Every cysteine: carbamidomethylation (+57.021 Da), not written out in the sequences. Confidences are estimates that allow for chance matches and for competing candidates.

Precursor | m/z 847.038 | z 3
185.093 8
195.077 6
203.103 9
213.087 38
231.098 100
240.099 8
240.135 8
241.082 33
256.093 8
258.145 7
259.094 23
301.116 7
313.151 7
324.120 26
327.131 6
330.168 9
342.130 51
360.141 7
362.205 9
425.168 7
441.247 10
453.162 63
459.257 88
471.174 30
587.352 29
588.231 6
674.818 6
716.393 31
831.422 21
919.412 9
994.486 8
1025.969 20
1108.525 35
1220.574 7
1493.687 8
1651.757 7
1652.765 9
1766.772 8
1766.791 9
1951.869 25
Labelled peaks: 362.21 = y3 +SQK, 459.26 = y4 +P, 716.39 = y6 +KE, 831.42 = y7 +D, 994.49 = y8 +Y, 1108.53 = y9 +N, 1493.69 = y12 +EQQ, 1651.76 = y14 +SA, 1766.79 = y15 +D, 919.41 = y16^2 +A, 1951.87 = y17 +N, 1025.97 = y18^2 +V, 259.09 = b2 +EE, 360.14 = b3 +T, 258.15 = y2-NH3, 441.25 = y4-H2O, 241.08 = b2-H2O, 342.13 = b3-H2O, 471.17 = b4-H2O, 231.10 = a2, 185.09 = internal PS, 301.12 = internal NAD, 313.15 = internal PSQ, 330.17 = internal TEV, 1652.77 = y14 isotope
Leading candidate: EETEVNADSAEQQNYDKEPSQK
How sure: confident
Lower-ranked matches: nothing close
Monoisotopic mass: 2538.0994 Da | Matched intensity: 71% | Protein's organism: Plasmodium falciparum | Residues the ladder does not order: S9-A10, E11-Q13, K17-E18, S20-K22

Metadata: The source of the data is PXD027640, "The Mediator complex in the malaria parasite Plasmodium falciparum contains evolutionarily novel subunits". Organism: Plasmodium falciparum 3D7. Experimental condition: strain: 3D7; genotype: PfMed31 HA-tagged; treatment: bait: PfMed31-HA. The digest was prepared with trypsin. Tandem mass spectra were obtained on Q Exactive.